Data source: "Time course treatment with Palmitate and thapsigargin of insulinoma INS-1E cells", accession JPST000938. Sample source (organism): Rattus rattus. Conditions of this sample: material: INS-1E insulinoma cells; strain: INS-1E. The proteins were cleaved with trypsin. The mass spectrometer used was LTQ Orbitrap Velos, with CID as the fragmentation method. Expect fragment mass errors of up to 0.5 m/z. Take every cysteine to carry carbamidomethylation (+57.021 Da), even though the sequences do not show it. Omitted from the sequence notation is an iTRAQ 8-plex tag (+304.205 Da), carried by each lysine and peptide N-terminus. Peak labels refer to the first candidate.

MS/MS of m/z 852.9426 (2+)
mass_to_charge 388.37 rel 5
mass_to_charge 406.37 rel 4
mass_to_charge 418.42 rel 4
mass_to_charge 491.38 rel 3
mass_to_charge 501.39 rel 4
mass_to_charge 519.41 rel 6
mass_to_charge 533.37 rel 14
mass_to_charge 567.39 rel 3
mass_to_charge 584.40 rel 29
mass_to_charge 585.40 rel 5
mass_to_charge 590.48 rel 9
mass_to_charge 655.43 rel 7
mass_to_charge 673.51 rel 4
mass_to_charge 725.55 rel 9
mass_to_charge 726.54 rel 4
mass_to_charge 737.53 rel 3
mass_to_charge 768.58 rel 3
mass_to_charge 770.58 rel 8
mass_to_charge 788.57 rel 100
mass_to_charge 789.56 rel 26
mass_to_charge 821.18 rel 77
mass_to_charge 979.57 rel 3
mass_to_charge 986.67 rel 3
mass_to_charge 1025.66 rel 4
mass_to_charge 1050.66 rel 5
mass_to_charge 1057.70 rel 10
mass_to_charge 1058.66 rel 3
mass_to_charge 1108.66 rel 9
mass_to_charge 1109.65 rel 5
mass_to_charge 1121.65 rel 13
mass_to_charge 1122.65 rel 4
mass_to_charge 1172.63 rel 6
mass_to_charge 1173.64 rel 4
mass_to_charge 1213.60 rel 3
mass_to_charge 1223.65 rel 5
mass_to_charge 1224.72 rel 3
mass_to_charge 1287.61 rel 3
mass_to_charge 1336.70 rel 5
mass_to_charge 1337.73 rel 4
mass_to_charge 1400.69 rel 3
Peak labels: b1 (418.42), b2 (533.37), y5-NH3 (567.39), y5 (584.40), y5 iso1 (585.40), y6 (655.43), b4 (737.53), y7 (768.58), y10 (1025.66), b7 (1050.66), b8 (1121.65), b8 iso1 (1122.65), y11 (1172.63), y11 iso1 (1173.64), y12 (1287.61)
Interpretation: LDM(+15.99)GEALAPPSQR, probability 99%
Chemical formula: C65[13C]7H121N20[15N]O24S
Calculated monoisotopic mass: 1703.8819 Da
Matched intensity: 26%
Cleavages seen: 7 of 12
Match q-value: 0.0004
Source protein: Proline-, glutamic acid- and leucine-rich protein 1 (Pelp1, Q56B11)
Location: 500-512
Precursor neutral mass: 1703.871 Da